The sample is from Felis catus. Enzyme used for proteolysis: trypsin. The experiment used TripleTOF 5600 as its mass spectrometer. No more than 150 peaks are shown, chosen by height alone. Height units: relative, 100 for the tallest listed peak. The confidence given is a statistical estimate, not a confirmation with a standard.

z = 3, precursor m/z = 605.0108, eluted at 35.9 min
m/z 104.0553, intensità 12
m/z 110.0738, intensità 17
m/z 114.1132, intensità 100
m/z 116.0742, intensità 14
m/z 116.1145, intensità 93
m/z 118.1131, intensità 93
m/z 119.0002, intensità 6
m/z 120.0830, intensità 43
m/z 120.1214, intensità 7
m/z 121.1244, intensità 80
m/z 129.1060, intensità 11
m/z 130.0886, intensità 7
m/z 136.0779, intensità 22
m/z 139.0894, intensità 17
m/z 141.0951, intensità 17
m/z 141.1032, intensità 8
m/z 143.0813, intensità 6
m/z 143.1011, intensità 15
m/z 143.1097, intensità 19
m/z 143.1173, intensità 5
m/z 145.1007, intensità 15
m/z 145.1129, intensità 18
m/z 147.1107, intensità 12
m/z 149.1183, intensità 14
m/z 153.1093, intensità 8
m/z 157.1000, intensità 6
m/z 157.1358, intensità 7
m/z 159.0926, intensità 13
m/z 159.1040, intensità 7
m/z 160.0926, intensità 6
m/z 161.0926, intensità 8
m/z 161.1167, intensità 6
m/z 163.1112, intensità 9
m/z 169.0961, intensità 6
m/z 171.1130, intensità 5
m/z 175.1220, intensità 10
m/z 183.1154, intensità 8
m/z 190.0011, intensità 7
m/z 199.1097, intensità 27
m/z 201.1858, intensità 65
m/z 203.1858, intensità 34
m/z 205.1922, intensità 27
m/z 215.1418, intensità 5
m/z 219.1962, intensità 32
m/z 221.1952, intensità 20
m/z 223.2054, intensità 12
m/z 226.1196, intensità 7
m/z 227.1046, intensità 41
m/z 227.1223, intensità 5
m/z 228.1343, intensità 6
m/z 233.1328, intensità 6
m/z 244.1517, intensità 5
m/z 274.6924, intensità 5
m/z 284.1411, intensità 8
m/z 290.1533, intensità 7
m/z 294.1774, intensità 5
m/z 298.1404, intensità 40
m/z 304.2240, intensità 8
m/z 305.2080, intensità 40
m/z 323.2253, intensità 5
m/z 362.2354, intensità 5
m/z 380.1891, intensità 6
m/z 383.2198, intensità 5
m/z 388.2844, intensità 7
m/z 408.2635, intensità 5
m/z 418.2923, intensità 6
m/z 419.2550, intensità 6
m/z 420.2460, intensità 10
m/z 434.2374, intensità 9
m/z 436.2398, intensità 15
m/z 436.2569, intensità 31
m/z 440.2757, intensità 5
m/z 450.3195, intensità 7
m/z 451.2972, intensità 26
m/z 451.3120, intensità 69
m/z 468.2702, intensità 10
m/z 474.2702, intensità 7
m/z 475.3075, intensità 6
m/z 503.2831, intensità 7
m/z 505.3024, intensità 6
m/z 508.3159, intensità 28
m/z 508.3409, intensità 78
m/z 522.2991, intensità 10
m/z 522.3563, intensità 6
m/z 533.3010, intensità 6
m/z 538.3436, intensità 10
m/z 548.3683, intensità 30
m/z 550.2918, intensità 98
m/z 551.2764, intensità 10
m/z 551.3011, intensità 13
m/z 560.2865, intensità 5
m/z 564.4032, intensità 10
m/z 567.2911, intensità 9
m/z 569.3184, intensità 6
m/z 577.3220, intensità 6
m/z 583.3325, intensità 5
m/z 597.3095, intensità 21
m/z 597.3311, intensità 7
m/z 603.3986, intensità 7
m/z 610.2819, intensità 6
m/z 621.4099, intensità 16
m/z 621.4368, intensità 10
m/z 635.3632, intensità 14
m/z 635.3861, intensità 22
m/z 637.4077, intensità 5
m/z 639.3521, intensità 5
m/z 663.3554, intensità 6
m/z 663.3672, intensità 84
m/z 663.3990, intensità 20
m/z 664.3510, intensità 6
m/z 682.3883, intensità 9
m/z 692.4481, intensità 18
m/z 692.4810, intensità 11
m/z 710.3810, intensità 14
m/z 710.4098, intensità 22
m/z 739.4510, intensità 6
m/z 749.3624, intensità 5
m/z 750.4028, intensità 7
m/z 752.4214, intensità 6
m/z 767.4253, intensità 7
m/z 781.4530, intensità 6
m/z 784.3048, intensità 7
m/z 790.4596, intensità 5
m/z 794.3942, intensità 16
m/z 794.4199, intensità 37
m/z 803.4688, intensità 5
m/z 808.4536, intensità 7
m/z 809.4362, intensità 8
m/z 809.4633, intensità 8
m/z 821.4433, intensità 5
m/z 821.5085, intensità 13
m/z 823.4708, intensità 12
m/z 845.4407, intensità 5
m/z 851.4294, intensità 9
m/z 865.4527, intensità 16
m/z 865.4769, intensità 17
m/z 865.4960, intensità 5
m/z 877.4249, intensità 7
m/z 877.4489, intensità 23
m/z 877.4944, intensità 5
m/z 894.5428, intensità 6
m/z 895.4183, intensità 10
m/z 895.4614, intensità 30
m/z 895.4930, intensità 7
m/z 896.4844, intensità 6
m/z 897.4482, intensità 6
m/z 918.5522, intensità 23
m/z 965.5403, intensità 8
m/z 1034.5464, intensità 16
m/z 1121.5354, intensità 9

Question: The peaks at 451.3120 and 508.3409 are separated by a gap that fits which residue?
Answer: Between the peaks lies a gap of 57.0289, matching glycine (G), for which the residue mass is 57.0215.

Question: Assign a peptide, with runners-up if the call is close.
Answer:
1) [iTRAQ8plex]-MNLMTPEALGK[iTRAQ8plex], probable, 90%

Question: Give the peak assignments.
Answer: imm(M) 104.0553, reporter 114.1132, reporter 116.1145, reporter 118.1131, reporter 120.1214, internal PEA 298.1404, intact tag 305.2080, a1 408.2635, b1 436.2569, y1 451.3120, y2 508.3409, a2 522.2991, b2 550.2918, y3 621.4099, a3 635.3861, b3 663.3672, y4 692.4481, b4 794.4199, y5 821.5085, b5-H2O 877.4489, b5 895.4614, y6 918.5522, b7 1121.5354